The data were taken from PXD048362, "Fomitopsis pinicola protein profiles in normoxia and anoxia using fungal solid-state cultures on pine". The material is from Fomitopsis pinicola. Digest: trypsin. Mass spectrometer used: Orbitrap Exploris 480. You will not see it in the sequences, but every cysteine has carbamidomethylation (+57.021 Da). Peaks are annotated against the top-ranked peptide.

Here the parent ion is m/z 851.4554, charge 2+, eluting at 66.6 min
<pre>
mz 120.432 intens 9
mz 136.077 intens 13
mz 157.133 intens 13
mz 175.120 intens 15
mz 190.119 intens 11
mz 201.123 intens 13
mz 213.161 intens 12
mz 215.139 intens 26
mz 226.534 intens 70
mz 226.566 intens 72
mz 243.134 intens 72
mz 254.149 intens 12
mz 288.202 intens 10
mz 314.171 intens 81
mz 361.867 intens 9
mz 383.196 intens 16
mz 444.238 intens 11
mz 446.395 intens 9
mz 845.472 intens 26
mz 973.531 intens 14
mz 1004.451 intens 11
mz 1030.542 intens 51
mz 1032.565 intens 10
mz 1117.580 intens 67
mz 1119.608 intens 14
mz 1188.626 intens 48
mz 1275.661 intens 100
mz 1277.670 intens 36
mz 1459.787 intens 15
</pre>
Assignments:
- 175.120: y(1) +R
- 288.202: y(2) +L
- 845.472: y(7)
- 973.531: y(8) +Q
- 1030.542: y(9) +G
- 1117.580: y(10) +S
- 1188.626: y(11) +A
- 1275.661: y(12) +S
- 1459.787: y(14) +AL
- 243.134: b(2) +LE
- 314.171: b(3) +A
- 215.139: a(2)
- 201.123: internal LS
Peptide candidates:
#1 LEALSASGQSEVELLR [99%]
Modified residues: none; Mass error: +1.0 ppm; Share of listed intensity explained: 62%; Bonds covered: 10 of 15; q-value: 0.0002